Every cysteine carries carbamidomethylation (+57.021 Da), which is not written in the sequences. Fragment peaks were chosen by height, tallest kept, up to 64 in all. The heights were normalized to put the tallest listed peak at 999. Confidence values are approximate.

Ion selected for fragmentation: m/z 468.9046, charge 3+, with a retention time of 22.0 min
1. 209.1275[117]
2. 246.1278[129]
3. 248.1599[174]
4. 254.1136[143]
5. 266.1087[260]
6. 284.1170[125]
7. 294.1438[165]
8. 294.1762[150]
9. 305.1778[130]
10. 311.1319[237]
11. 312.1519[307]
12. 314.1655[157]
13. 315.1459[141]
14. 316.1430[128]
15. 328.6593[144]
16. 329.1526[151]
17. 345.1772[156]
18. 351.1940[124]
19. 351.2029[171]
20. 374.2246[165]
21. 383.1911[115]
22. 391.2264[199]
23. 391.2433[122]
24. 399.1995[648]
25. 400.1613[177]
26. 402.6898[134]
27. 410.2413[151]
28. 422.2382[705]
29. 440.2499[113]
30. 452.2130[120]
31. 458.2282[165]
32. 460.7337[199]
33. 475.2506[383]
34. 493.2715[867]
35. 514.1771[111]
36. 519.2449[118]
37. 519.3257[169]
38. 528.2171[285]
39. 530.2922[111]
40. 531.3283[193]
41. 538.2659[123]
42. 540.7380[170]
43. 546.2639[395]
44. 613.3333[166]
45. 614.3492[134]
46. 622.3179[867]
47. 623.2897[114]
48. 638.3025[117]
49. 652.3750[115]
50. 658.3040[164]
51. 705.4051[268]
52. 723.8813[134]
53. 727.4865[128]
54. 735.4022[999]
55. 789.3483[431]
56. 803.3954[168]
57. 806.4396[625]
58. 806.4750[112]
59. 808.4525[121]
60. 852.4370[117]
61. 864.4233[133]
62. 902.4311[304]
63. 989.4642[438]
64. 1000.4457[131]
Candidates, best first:
* NNLNPM[+15.9949]WKPFK - probable
Formula: C65H97N17O16S
Theoretical neutral mass: 1403.7020 Da
Error: -7.1 ppm
Cleavages seen: 6 of 10
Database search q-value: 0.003
Protein: Copine-3 (Cpne3, Q8BT60)
Residues: 185-195
Protein's organism: Mus musculus
Precursor neutral mass: 1403.692 Da
Stretches of unproven order: N1-N4, F10-K11
Ion assignments: y2+ = 294.1762, y3+ = 391.2264, y7++ = 475.2506, y4+ = 519.3257, y5+ = 705.4051, y6+ = 852.4370
Probable second peptide in the scan: MAIEAAGFK, 2+, precursor 469.24. Ions: y3+ = 351.2029, y4+ = 422.2382, y5+ = 493.2715, y6+ = 622.3179, y7+ = 735.4022, y8+ = 806.4396

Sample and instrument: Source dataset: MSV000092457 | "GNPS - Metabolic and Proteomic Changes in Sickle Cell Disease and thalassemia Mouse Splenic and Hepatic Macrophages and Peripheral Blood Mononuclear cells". Material from Mus musculus was analysed. Conditions of this sample: material: spleen macrophages; health: beta-thalassemia; genotype: Hbbth3/+ (heterozygous beta1/beta2 globin deletion). Digestion of the proteins employed trypsin. Data acquired on timsTOF Pro 2.